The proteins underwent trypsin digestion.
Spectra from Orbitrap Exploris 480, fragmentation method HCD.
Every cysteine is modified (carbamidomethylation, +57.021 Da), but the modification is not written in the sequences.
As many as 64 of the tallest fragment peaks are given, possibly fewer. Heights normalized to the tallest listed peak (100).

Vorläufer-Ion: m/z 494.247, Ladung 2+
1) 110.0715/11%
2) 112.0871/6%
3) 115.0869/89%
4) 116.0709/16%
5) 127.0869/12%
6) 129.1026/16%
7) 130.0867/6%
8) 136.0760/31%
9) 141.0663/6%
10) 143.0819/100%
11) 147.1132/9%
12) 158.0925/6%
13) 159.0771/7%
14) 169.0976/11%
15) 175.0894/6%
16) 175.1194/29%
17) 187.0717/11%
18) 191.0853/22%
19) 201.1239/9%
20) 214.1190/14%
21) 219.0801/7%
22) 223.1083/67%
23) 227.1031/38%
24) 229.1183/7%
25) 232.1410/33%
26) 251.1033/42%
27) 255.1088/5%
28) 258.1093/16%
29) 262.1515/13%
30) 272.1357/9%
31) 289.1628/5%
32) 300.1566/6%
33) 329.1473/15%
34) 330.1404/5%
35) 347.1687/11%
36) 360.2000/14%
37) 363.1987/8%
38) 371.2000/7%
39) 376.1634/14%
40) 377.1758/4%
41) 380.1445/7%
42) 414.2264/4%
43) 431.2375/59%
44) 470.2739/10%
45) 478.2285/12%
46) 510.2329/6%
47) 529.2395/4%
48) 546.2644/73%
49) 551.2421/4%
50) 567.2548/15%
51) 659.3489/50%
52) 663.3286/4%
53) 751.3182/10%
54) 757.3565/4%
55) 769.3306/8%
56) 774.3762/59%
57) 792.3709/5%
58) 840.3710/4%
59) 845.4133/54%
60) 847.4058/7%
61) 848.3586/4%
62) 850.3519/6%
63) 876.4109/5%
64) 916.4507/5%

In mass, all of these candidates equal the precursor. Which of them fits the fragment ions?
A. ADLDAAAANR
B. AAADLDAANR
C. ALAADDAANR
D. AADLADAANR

B.

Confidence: 99%
Peak annotations: {"112.09": "imm(R-NH3)", "115.09": "a2", "143.08": "b2", "158.09": "y1-NH3", "159.08": "internal AD-CO", "175.12": "y1", "187.07": "internal AD", "201.12": "internal DL-CO", "214.12": "b3", "229.12": "internal DL", "258.11": "internal AAD", "272.14": "y2-NH3", "289.16": "y2", "300.16": "internal ADL", "329.15": "b4", "360.20": "y3", "431.24": "y4", "529.24": "y5-NH3", "546.26": "y5", "659.35": "y6", "757.36": "y7-NH3", "774.38": "y7", "845.41": "y8", "916.45": "y9"}